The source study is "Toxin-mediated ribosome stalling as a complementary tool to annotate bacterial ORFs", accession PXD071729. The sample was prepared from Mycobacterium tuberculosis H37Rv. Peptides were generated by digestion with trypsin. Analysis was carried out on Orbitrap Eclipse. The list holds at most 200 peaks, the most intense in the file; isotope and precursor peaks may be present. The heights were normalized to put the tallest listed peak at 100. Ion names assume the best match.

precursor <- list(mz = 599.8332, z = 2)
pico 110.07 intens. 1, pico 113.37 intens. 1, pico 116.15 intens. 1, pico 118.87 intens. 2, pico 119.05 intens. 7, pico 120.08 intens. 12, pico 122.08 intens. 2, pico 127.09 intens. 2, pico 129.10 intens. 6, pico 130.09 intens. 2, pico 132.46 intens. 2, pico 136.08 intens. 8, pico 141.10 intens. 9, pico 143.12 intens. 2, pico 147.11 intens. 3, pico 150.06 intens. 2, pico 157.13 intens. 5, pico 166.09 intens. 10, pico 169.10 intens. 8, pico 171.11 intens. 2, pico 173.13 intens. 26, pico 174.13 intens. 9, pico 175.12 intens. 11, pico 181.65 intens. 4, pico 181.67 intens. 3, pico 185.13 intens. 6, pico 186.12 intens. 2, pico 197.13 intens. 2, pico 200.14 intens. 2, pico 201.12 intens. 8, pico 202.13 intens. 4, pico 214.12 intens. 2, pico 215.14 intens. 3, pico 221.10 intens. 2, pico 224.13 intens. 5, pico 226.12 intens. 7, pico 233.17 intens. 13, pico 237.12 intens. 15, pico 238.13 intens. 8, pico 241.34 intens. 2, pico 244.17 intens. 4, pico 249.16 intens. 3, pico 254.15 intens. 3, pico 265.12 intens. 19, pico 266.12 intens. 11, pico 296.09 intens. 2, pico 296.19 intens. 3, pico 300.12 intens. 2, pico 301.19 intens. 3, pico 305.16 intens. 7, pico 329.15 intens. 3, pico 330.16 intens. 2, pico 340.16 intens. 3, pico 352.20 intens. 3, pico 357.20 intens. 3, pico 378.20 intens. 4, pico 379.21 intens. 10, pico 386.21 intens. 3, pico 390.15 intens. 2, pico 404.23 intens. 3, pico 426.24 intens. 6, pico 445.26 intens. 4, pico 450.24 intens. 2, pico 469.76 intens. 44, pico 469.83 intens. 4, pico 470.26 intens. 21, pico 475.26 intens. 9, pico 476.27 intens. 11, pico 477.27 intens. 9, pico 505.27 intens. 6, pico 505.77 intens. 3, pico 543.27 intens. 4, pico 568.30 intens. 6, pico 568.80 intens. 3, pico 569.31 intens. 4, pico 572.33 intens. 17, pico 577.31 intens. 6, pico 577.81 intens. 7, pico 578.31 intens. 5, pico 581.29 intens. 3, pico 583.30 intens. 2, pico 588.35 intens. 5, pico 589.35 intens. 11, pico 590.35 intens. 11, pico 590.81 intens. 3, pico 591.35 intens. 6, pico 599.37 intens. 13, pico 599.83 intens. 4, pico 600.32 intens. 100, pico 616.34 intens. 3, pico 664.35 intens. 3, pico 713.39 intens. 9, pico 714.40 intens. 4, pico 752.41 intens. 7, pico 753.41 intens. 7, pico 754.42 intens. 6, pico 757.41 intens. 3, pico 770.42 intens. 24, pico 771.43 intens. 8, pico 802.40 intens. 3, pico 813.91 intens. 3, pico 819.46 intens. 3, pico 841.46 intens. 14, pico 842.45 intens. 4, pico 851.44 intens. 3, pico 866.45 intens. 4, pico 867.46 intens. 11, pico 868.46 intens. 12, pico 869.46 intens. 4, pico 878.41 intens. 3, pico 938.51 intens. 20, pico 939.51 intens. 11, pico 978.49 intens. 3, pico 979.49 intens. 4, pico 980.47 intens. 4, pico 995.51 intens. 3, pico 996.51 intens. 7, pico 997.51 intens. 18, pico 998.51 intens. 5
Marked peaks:
120.08 imm. F
175.12 y1+
226.12 PAG internal
233.17 a2+
357.20 y7++
469.76 y10++
470.26 y10++ M+1
599.83 precursor++
616.34 y6+
713.39 y7+
714.40 y7+ M+1
752.41 y8-H2O+
770.42 y8+
771.43 y8+ M+1
841.46 y9+
938.51 y10+
939.51 y10+ M+1
Proposed peptides:
#1 FIPAGPSGSPLR (99%)
Mods: none
Mass error: +1.0 ppm
Share of listed intensity explained: 25%
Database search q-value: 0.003
Source protein: Cobalamin biosynthesis protein CobN (cobN, O53498)
Position in protein: 783-794
Neutral mass: 1197.652 Da